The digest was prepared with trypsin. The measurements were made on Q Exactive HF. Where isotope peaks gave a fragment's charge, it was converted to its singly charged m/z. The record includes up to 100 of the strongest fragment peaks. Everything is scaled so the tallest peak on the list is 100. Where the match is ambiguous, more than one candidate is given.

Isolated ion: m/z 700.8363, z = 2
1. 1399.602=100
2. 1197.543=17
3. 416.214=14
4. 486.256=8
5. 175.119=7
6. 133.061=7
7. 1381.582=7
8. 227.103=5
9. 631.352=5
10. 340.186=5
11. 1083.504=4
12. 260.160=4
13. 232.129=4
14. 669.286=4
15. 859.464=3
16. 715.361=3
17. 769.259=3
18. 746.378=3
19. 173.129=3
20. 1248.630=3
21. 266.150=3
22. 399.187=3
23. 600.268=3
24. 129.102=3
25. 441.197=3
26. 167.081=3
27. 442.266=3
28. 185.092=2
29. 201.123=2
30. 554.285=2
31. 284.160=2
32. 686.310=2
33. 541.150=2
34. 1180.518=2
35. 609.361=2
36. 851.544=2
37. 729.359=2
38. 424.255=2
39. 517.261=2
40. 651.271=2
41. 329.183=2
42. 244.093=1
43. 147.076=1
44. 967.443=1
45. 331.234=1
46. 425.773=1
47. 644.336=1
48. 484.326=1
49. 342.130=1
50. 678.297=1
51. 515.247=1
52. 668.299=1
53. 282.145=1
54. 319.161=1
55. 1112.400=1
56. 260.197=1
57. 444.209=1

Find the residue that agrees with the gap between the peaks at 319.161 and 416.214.
The interval measures 97.053 and matches proline (P), residue mass 97.053.

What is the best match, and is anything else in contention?
TVDQAGNPTTPSVN
Reliability: 0.99

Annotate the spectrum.
133.061 -> y1 | 173.129 -> a2 | 201.123 -> b2 | 232.129 -> y2 | 319.161 -> y3 | 399.187 -> y4-NH3 | 416.214 -> y4 | 444.209 -> b4 | 515.247 -> b5 | 517.261 -> y5 | 668.299 -> b7-H2O | 669.286 -> b7-NH3 | 686.310 -> b7 | 715.361 -> y7 | 967.443 -> b10-H2O

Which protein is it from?
Putative Surface associated S-layer protein (NCAV_0187, A0A2K5AP30), residues 1140 to 1153.

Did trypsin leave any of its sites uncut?
The peptide contains none.

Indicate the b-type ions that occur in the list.
b2, b4, b5 and b7.

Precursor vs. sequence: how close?
The expected m/z is 700.8362, making the error +0.1 ppm.